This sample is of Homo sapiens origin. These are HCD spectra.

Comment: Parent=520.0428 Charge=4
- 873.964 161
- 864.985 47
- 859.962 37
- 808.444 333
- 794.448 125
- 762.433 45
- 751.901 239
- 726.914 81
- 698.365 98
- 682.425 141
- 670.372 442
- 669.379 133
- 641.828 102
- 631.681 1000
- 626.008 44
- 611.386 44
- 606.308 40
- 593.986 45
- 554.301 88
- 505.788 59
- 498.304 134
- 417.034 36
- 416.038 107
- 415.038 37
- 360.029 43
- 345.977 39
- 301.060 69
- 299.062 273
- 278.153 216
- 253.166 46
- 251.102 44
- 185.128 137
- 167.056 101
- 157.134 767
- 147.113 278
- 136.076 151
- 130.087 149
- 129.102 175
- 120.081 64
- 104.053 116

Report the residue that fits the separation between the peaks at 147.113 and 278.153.
Between the peaks lies a gap of 131.040, matching methionine (M), for which the residue mass is 131.040.

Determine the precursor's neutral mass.
Multiplying (m/z − 1.00728) by 4 gives a neutral mass of 2076.142 Da.

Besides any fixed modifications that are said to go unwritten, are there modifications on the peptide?
No modifications to list.

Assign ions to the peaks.
y1 at 147.113 | y2 at 278.153 | y4 at 554.301 | y10^2 at 606.308 | y11^2 at 641.828 | y12^2 at 698.365 | y15^3 at 593.986 | y16^3 at 631.681 | y17^3 at 669.379 | b2 at 185.128 | b6 at 682.425 | b14^2 at 762.433 | y1-H2O at 129.102 | y1-NH3 at 130.087 | a2 at 157.134 | int. LRLD at 498.304 | M immonium at 104.053 | Y immonium at 136.076

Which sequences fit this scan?
AILRLDLAGRDLTDYLMK
How sure: near certain

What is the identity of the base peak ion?
m/z 631.681 represents y16^3, namely the last 16 residues (LRLDLAGRDLTDYLMK), charge 3+.